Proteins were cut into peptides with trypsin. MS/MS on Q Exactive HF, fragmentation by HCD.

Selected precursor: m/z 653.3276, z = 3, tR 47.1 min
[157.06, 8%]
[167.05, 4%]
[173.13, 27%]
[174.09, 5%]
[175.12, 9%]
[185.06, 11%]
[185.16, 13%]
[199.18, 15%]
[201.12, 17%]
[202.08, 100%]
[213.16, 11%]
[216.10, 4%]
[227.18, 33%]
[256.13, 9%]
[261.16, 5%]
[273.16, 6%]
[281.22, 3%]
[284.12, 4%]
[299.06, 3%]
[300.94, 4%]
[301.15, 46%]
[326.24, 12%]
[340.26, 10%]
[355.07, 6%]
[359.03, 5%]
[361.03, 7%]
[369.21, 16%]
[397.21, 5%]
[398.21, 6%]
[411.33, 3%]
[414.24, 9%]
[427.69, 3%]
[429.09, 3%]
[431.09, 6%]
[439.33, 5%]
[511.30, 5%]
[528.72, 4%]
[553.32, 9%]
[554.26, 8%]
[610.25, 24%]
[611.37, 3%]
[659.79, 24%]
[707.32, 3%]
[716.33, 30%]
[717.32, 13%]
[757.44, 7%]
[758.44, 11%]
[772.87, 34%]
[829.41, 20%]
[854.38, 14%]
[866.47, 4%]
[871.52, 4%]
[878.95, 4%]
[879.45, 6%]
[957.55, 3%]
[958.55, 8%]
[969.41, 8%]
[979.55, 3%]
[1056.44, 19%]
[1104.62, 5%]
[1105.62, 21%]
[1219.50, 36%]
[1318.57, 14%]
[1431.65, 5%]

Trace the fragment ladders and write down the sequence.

Taking the precursor at m/z 653.3276 with its charge of 3+, we get a neutral mass of 1956.961 Da.

Start at 19.018 (water plus a proton) and follow the y series from the C-terminus:
y1 175.12: +156.10 = R
y? 554.26: +379.14 = a gap that this step does not resolve
y? 717.32: +163.06 = Y
y? 854.38: +137.06 = H
y? 969.41: +115.03 = D
y? 1056.44: +87.03 = S
y? 1219.50: +163.06 = Y
y? 1318.57: +99.07 = V
y? 1431.65: +113.08 = L/I
What remains between the final y ion and the whole peptide (MH+)? 526.32 = a gap that this step does not resolve

b ions in order from the N-terminus, measured from a proton (1.007):
b2 202.08: +201.07 = perhaps N + S (order unknown)
b3 301.15: +99.07 = V
b4 414.24: +113.09 = L/I

Joining the ladders at b 414.24 and y 1431.65: 113.09 = L/I

Combined: <gap 201.07>VLLLVYSDHY<gap 379.14>R. These steps give only the mass of each gap. L stands for leucine or isoleucine, which have the same mass.

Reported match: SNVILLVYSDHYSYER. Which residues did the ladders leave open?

The gap of 201.07 is SN, calculated 201.075.
The gap of 379.14 is SYE, calculated 379.138.
Total: 1956.958 Da calculated, 1956.961 Da from the precursor.

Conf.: 0.99
Identified fragments: a2 (174.09) | y1 (175.12) | b2-NH3 (185.06) | internal-VI-CO (185.16) | internal-IL-CO (199.18) | b2 (202.08) | internal-VI (213.16) | internal-IL (227.18) | a3 (273.16) | b3-NH3 (284.12) | b3 (301.15) | internal-VIL (326.24) | internal-ILL (340.26) | b4-NH3 (397.21) | b4 (414.24) | y6++ (427.69) | internal-VILL (439.33) | y8++ (528.72) | y4 (554.26) | y9++ (610.25) | y10++ (659.79) | y11-H2O++ (707.32) | y11++ (716.33) | y5 (717.32) | y12++ (772.87) | y13++ (829.41) | y6 (854.38) | y14++ (878.95) | y14++ isotope (879.45) | y7 (969.41) | y8 (1056.44) | y9 (1219.50) | y10 (1318.57) | y11 (1431.65)